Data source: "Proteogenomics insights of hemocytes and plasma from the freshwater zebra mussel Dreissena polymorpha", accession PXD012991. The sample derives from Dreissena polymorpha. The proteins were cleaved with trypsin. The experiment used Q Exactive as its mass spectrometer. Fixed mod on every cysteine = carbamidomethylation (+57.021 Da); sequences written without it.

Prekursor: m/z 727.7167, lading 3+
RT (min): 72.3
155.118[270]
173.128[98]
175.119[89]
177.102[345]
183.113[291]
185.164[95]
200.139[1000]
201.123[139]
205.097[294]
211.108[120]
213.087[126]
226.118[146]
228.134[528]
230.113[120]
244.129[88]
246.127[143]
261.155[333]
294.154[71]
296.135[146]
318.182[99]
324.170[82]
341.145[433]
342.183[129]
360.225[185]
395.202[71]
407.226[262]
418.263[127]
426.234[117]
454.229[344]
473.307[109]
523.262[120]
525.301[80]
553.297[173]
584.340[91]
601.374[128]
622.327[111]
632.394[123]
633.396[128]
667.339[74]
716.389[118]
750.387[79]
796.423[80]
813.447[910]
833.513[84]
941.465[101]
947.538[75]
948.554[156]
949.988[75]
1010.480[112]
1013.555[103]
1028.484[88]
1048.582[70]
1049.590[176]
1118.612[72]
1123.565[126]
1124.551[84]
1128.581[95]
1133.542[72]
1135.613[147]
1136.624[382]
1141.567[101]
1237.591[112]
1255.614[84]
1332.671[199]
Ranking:
1. NLNLTGHVGFDSLPDQLVNK, 0.99
Mods: none; Calculated monoisotopic mass: 2180.1226 Da; Explained intensity: 61%; Cleavages seen: 13 of 19; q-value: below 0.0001; Source protein: Septin (DPMN_159526, A0A9D4IMX2); Residues: 38-57; Taxon: Dreissena polymorpha; Measured neutral mass: 2180.128 Da
Peak assignments:
155.118[270] [none]
173.128[98] [internal SL-28]
175.119[89] [none]
177.102[345] [none]
183.113[291] [internal SL-18]
185.164[95] [none]
200.139[1000] [a2]
201.123[139] [internal SL]
205.097[294] [none]
211.108[120] [b2-17]
213.087[126] [internal PD]
226.118[146] [none]
228.134[528] [b2]
230.113[120] [none]
244.129[88] [y2-17]
246.127[143] [none]
261.155[333] [y2]
294.154[71] [internal GHV]
296.135[146] [internal TGH]
318.182[99] [none]
324.170[82] [b3-18]
341.145[433] [internal PDQ]
342.183[129] [b3]
360.225[185] [y3]
395.202[71] [internal TGHV]
407.226[262] [y7^2]
418.263[127] [none]
426.234[117] [none]
454.229[344] [internal LPDQ]
473.307[109] [y4]
523.262[120] [none]
525.301[80] [none]
553.297[173] [internal PDQLV]
584.340[91] [y5-17]
601.374[128] [y5]
622.327[111] [none]
632.394[123] [none]
633.396[128] [none]
667.339[74] [internal PDQLVN]
716.389[118] [y6]
750.387[79] [b7]
796.423[80] [y7-17]
813.447[910] [y7]
833.513[84] [none]
941.465[101] [none]
947.538[75] [none]
948.554[156] [none]
949.988[75] [none]
1010.480[112] [none]
1013.555[103] [y9]
1028.484[88] [none]
1048.582[70] [none]
1049.590[176] [none]
1118.612[72] [none]
1123.565[126] [none]
1124.551[84] [none]
1128.581[95] [y10]
1133.542[72] [none]
1135.613[147] [none]
1136.624[382] [none]
1141.567[101] [none]
1237.591[112] [b12-18]
1255.614[84] [b12]
1332.671[199] [y12]
Probable second peptide in the scan: GFLSTDTVTIGTLK (2+, m/z 726.90): b2 = 205.097; b3 = 318.182; y4 = 418.263; y6 = 632.394; y9 = 947.538; y10 = 1048.582; y11 = 1135.613